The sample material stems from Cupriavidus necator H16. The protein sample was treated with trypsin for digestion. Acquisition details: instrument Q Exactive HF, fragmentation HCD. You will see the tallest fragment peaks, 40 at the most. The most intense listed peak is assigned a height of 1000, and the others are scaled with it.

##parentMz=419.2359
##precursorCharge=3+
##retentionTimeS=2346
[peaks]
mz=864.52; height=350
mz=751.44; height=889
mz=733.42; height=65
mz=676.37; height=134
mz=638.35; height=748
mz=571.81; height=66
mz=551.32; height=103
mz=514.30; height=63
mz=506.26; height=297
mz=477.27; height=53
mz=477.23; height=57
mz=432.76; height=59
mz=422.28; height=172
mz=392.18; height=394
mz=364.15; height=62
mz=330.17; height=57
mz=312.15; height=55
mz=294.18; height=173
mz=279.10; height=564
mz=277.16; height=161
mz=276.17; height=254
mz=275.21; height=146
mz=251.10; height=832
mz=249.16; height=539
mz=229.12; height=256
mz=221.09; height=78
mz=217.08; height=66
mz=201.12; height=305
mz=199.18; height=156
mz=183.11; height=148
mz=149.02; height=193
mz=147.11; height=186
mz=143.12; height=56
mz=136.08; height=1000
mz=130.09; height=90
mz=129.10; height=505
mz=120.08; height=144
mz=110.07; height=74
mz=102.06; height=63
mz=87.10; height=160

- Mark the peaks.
  y1 +K = 147.11, y2 +K = 275.21, y3 +F = 422.28, y4 +E = 551.32, y5 +S = 638.35, y6 +I = 751.44, y7 +I = 864.52, y7^2 = 432.76, y8^2 +Y = 514.30, y9^2 +D = 571.81, b2 +ID = 229.12, b3 +Y = 392.18, y1-H2O = 129.10, y1-NH3 = 130.09, y6-H2O = 733.42, a2 = 201.12, internal SE = 217.08, internal YI-CO = 249.16, internal DY-CO = 251.10, internal FK = 276.17, internal YI = 277.16, internal DY = 279.10, internal ISE-H2O = 312.15, internal ISE = 330.17, internal SEF = 364.15, internal ISEF = 477.23, internal YIIS = 477.27, imm E = 102.06, imm F = 120.08, imm Y = 136.08

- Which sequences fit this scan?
  IDYIISEFKK
Match probability: 99%
Also possible: none close